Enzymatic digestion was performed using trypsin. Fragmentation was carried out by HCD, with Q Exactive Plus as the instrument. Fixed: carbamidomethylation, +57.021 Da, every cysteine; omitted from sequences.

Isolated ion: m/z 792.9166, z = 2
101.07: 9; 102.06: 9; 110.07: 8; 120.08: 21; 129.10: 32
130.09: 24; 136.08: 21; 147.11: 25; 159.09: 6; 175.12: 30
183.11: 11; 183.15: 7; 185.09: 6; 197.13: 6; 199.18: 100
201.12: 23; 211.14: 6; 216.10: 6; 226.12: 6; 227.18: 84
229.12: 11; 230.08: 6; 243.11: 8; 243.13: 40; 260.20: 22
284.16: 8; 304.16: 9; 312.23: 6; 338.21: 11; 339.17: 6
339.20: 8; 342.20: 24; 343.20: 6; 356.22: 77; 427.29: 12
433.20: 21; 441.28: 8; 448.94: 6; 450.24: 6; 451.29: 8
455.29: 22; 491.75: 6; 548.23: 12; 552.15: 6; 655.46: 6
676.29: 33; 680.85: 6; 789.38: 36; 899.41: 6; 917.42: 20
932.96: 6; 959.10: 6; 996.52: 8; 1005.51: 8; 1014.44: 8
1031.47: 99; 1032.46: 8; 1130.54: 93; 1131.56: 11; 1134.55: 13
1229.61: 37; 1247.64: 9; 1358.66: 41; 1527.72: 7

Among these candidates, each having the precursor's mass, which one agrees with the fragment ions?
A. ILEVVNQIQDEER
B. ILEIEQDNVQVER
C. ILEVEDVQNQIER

A, that is, ILEVVNQIQDEER. The matched b and y ions number 14 for A, 6 for B and 8 for C.

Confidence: 0.99
Annotation: 199.18 (a2+), 1031.47 (y8+), 1130.54 (y9+), 227.18 (b2+), 356.22 (b3+), 1358.66 (y11+), 243.13 (int(LE)), 1229.61 (y10+), 789.38 (y6+), 676.29 (y5+), 175.12 (y1+), 342.20 (int(LEV)), 201.12 (int(EV-CO)), 455.29 (b4+), 433.20 (y3+), 917.42 (y7+), 548.23 (y4+), 427.29 (a4+), 229.12 (int(EV)), 338.21 (b3-H2O+), 304.16 (y2+), 102.06 (imm E), 101.07 (imm Q), 243.11 (int(NQ)), 1014.44 (y8-NH3+), 899.41 (y7-H2O+)